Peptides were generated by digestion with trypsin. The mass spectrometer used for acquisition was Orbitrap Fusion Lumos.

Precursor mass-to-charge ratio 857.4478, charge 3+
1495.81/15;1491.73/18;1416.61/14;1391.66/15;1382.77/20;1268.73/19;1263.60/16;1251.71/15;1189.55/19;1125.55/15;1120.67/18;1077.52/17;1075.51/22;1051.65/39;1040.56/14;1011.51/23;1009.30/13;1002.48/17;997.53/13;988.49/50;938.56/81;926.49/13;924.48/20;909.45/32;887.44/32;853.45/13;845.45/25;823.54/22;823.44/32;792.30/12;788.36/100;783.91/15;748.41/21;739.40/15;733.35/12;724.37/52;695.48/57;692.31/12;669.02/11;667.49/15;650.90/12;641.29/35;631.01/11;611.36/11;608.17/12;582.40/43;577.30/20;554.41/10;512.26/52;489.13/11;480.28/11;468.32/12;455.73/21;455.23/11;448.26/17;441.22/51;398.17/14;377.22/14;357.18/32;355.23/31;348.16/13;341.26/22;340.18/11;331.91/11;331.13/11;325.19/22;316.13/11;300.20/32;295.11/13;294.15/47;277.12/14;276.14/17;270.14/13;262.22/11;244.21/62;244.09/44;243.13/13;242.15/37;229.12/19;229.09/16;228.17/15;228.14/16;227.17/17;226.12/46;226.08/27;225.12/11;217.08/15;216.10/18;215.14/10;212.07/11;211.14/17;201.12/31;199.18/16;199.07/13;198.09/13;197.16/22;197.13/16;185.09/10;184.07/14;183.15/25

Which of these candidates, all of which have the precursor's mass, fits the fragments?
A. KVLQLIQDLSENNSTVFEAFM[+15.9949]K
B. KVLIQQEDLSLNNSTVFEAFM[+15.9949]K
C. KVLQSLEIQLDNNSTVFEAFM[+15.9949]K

Selected: A, KVLQLIQDLSENNSTVFEAFM[+15.9949]K. b and y ions matched: 18 for A, 14 for B and 13 for C.

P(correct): 0.99
Identified fragments: [(294.15, "y2"), (441.22, "y3"), (512.26, "y4"), (641.29, "y5"), (788.36, "y6"), (887.44, "y7"), (988.49, "y8"), (1075.51, "y9"), (1189.55, "y10"), (228.17, "b2"), (341.26, "b3"), (582.40, "b5"), (695.48, "b6"), (823.54, "b7"), (938.56, "b8"), (1051.65, "b9"), (1495.81, "b13"), (748.41, "b13²⁺"), (276.14, "y2-H2O"), (277.12, "y2-NH3"), (377.22, "y3-CH4SO"), (448.26, "y4-CH4SO"), (577.30, "y5-CH4SO"), (724.37, "y6-CH4SO"), (823.44, "y7-CH4SO"), (924.48, "y8-CH4SO"), (1011.51, "y9-CH4SO"), (211.14, "b2-NH3"), (1120.67, "b10-H2O"), (739.40, "b13-H2O²⁺"), (667.49, "a6"), (316.13, "int(NNS)"), (331.13, "int(SEN)"), (348.16, "int(FEA)"), (355.23, "int(LQL)"), (357.18, "int(IQD)"), (468.32, "int(LQLI)")]